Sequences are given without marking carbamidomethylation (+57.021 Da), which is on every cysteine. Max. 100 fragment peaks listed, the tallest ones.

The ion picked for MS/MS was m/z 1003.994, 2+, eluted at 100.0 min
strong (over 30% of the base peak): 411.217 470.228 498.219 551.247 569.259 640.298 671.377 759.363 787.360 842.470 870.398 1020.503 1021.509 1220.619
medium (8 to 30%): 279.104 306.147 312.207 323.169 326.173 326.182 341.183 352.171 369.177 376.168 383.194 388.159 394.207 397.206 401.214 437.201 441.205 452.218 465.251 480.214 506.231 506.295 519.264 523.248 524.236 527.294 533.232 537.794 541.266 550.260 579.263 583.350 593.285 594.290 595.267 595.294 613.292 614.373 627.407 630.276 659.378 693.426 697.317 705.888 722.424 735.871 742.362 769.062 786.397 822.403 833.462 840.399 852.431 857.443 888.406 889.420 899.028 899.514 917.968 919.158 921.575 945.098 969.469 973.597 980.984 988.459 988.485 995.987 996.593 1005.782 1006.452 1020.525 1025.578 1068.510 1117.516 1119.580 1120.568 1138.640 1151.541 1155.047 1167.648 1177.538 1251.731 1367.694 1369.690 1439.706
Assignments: 411.217 y3 +TYK | 671.377 y5 +FL | 786.397 y6 +D | 857.443 y7 +A | 1020.503 y8 +Y | 1119.580 y9 +V | 1220.619 y10 +T | 1367.694 y11 +F | 917.968 y16(2+) | 369.177 b4 | 498.219 b5 +E | 569.259 b6 +A | 640.298 b7 +A | 787.360 b8 +F | 888.406 b9 +T | 506.295 y4-H2O | 840.399 y7-NH3 | 480.214 b5-H2O | 551.247 b6-H2O | 870.398 b9-H2O | 969.469 b10-H2O | 341.183 a4 | 470.228 a5 | 759.363 a8 | 326.173 internal PVE | 383.194 internal GPVE | 397.206 internal PVEA | 1021.509 y8 isotope
Shortlist:
#1 N[Deamidated]GPVEAAFTVYADFLTYK, probability 0.99
Molecular formula: C95H135N19O29
Monoisotopic mass: 2005.9673 Da
Intensity explained: 49%
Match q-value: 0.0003
Measured neutral mass: 2005.973 Da
Residues whose order the peaks leave open: N1-G2, P3-V4, F14-L15, T16-K18

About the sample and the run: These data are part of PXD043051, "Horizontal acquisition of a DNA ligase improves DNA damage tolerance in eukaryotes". Biological source: Adineta vaga. Recorded for this sample: material: whole animal soluble protein extract. The enzyme used for digestion was trypsin. Which instrument? timsTOF Pro.